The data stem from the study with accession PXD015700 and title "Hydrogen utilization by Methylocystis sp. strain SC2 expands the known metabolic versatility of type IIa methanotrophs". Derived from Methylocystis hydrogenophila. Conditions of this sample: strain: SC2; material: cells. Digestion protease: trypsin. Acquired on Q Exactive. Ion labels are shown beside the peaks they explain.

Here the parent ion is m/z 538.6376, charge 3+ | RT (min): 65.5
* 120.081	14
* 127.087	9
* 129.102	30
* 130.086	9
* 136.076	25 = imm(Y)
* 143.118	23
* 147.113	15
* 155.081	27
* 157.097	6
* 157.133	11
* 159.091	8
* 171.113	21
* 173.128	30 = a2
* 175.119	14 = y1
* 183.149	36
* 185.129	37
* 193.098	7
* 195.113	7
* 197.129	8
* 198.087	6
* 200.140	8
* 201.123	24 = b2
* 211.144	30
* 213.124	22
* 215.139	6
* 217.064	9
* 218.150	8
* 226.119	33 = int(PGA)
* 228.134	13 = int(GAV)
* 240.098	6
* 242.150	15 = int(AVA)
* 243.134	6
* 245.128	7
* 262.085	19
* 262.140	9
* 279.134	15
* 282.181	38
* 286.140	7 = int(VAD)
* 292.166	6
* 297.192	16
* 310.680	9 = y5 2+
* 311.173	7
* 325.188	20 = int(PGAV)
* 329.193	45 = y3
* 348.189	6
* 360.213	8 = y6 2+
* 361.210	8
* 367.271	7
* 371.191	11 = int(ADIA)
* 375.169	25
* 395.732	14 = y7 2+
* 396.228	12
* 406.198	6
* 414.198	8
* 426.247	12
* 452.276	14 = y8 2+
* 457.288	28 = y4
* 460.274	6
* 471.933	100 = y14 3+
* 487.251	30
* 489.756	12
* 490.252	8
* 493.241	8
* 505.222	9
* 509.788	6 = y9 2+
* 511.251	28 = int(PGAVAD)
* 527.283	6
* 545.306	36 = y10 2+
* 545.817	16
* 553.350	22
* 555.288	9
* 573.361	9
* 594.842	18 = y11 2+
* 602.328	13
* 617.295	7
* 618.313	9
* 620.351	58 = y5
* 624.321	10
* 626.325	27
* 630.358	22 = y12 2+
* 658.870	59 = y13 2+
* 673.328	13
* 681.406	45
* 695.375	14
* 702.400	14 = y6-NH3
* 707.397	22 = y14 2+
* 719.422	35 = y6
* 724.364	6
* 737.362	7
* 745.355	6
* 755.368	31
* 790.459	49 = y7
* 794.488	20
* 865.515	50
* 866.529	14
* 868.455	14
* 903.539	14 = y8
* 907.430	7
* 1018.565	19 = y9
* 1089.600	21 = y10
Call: LSPGAVADIAVYKPGR (prob. 99%)
Formula: C73H120N20O21
Precursor mass error: -1.7 ppm
Explained intensity: 45%
Cleavages seen: 13 of 15
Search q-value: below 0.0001
Precursor neutral mass: 1612.891 Da
Order taken from the database: L1-S2, P14-G15